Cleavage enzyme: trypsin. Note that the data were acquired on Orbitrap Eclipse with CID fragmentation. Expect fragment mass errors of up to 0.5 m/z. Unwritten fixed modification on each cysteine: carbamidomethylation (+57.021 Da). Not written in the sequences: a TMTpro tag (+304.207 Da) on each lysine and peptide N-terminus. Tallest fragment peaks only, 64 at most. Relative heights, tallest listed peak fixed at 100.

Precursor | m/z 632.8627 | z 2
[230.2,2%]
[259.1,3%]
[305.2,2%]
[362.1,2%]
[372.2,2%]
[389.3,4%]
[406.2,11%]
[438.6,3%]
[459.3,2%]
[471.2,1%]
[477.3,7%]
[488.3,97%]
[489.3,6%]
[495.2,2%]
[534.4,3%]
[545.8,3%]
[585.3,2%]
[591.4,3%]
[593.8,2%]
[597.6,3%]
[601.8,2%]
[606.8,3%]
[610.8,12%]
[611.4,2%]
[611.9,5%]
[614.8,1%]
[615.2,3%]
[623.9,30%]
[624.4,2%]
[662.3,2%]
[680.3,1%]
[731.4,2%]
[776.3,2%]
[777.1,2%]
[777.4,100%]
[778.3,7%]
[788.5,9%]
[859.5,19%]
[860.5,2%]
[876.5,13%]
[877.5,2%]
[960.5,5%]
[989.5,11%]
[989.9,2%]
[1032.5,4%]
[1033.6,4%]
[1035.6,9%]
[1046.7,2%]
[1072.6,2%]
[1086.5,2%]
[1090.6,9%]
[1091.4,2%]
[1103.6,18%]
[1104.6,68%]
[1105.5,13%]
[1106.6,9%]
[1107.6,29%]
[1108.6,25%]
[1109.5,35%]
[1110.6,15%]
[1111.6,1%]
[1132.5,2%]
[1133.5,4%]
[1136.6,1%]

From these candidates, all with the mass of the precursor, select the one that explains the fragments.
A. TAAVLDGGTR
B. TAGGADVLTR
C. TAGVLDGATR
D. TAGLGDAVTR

The answer is TAGGADVLTR, option B. Ion types: b and y; matched: 6 for A, 14 for B, 8 for C and 8 for D.

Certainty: very strong
Peak identities: y2-NH3+ = 259.1 | y3-NH3+ = 372.2 | y3+ = 389.3 | b1+ = 406.2 | b2+ = 477.3 | y4+ = 488.3 | y4+ M+1 = 489.3 | b3+ = 534.4 | b4+ = 591.4 | p-H2O++ = 623.9 | b5+ = 662.3 | b6+ = 777.4 | b6+ M+1 = 778.3 | y8+ = 788.5 | y9+ = 859.5 | y9+ M+1 = 860.5 | b7+ = 876.5 | b7+ M+1 = 877.5 | b8+ = 989.5 | b9-H2O+ = 1072.6 | b9+ = 1090.6 | b9+ M+1 = 1091.4